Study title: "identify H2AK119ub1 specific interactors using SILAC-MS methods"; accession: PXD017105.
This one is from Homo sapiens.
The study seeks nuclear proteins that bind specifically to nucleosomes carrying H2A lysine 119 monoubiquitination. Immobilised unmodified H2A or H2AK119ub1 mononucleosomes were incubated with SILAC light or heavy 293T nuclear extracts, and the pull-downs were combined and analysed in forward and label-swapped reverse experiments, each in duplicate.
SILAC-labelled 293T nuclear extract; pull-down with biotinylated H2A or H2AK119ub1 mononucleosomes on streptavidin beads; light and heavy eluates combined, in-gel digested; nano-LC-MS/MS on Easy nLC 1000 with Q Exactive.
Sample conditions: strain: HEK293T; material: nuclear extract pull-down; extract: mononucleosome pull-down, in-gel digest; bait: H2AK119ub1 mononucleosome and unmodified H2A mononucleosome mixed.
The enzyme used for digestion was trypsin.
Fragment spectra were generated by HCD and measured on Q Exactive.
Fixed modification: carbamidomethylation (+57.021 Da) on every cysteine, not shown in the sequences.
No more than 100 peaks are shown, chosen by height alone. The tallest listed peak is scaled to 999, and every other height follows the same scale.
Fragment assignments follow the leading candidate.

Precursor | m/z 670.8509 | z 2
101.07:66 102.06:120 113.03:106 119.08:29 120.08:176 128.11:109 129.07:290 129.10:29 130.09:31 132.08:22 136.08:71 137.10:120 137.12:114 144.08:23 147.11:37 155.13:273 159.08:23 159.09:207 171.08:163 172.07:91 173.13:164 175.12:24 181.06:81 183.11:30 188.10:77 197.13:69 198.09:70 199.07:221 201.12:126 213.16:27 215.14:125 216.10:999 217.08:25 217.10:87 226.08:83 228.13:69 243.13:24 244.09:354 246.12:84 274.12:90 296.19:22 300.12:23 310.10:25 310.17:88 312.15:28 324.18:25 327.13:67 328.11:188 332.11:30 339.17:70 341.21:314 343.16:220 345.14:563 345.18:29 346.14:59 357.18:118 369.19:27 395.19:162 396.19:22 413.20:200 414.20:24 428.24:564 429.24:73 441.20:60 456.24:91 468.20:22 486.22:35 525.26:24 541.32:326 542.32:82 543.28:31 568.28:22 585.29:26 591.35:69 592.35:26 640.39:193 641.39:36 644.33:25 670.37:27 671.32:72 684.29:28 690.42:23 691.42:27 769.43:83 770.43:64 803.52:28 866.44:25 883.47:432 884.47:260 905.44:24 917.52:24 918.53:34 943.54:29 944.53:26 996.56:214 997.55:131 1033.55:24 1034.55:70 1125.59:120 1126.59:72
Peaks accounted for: 102.06 = immonium E | 137.12 = y1-H2O+ | 155.13 = y1+ | 159.09 = immonium W | 173.13 = internal LS-CO | 183.11 = internal LS-H2O | 188.10 = a2+ | 198.09 = b2-H2O+ | 199.07 = b2-NH3+ | 201.12 = internal LS | 213.16 = internal VL | 215.14 = internal EI-CO | 216.10 = b2+ | 217.10 = b2+ M+1 | 226.08 = internal NE-H2O | 228.13 = internal IN | 243.13 = internal EI | 244.09 = internal NE | 246.12 = internal SW-CO | 274.12 = internal SW | 324.18 = y2-NH3+ | 327.13 = b3-H2O+ | 328.11 = b3-NH3+ | 339.17 = internal NEI-H2O | 341.21 = y2+ | 343.16 = internal NEV | 345.14 = b3+ | 346.14 = b3+ M+1 | 357.18 = internal NEI | 428.24 = y3+ | 429.24 = y3+ M+1 | 441.20 = b4-NH3+ | 456.24 = internal INEV | 486.22 = internal EINE | 541.32 = y4+ | 542.32 = y4+ M+1 | 640.39 = y5+ | 641.39 = y5+ M+1 | 684.29 = b6-NH3+ | 769.43 = y6+ | 770.43 = y6+ M+1 | 866.44 = y7-NH3+ | 883.47 = y7+ | 884.47 = y7+ M+1 | 996.56 = y8+ | 1125.59 = y9+ | 1126.59 = y9+ M+1
Possible identities:
* TNEINEVLSWK(+8)	high
Molecular formula: C53[13C]6H93N13[15N]2O20
Monoisotopic mass: 1339.6863 Da
Mass error: +0.7 ppm
Share of listed intensity explained: 72%
Bonds covered: 9 of 10
Order not shown by the fragments: T1-N2